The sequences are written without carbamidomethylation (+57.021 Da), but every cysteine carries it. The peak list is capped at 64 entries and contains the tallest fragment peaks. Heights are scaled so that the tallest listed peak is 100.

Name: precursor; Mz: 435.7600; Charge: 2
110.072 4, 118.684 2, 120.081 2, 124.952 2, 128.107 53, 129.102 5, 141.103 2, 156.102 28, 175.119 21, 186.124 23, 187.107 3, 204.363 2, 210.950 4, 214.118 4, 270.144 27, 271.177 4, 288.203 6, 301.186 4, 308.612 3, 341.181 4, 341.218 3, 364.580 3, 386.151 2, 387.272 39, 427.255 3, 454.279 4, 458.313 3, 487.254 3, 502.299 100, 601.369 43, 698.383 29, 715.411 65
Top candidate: (+42.01)-LNVDVIR (90%)
Modifications: acetylation on the N-terminus; Formula: C38H67N11O12; Monoisotopic mass: 869.4971 Da; Precursor mass error: +9.6 ppm; Share of listed intensity explained: 90%; Bonds covered: 6 of 6; Source protein: Synaptotagmin-17 (SYT17, Q9BSW7); Residues: 338-344; Neutral mass: 869.505 Da; Residues the ladder does not order: none
Matched peaks: 502.299 y4 | 715.411 y6 | 128.107 a1 | 601.369 y5 | 387.272 y3 | 698.383 y6-17 | 156.102 b1 | 270.144 b2 | 186.124 NV-28 internal | 175.119 y1 | 288.203 y2 | 301.186 y5(2+) | 214.118 NV internal | 271.177 y2-17 | 427.255 VDVI internal | 341.218 a3

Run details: Sample origin: Homo sapiens. For digestion, trypsin was used. Note that fragmentation was by HCD.